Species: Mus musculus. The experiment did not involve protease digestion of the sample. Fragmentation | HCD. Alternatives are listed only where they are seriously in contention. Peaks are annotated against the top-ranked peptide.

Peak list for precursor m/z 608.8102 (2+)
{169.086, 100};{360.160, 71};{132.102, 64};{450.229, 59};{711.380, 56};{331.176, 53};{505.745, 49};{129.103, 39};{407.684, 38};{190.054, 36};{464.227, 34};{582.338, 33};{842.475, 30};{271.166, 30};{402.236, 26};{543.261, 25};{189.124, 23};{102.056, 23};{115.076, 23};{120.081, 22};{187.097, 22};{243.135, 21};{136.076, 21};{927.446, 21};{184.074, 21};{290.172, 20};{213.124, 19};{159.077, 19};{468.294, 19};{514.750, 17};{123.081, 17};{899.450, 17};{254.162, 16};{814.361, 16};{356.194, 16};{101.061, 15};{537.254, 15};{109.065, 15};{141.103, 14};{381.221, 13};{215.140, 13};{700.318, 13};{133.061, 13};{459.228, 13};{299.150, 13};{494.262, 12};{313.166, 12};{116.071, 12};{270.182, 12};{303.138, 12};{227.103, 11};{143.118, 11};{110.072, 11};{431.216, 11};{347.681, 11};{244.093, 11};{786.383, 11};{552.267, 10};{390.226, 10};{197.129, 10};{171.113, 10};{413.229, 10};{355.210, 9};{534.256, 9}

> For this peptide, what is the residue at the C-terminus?
Residue: leucine or isoleucine (L/I).

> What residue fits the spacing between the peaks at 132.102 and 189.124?
Spacing 57.022 -> glycine (G), residue mass 57.021.

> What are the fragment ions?
132.10 [y1 +L]; 189.12 [y2 +G]; 290.17 [y3 +T]; 244.09 [b2 +NE]; 537.25 [b4 +RH]; 700.32 [b5 +Y]; 814.36 [b7 +GG]; 407.68 [b7^2+]; 927.45 [b8 +L]; 464.23 [b8^2+]; 514.75 [b9^2+ +T]; 543.26 [b10^2+ +G]; 171.11 [y2-H2O]; 505.75 [b9-H2O^2+]; 534.26 [b10-H2O^2+]; 899.45 [a8]; 102.06 [imm. E]; 110.07 [imm. H]; 136.08 [imm. Y]

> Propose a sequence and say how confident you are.
NERHYGGLTGL - very high, 99%

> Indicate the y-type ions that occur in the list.
y1, y2 and y3.

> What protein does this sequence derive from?
Phosphoglycerate mutase 2 (Pgam2, O70250), residues 88 to 98; the same sequence is also encoded elsewhere (other genes: 1).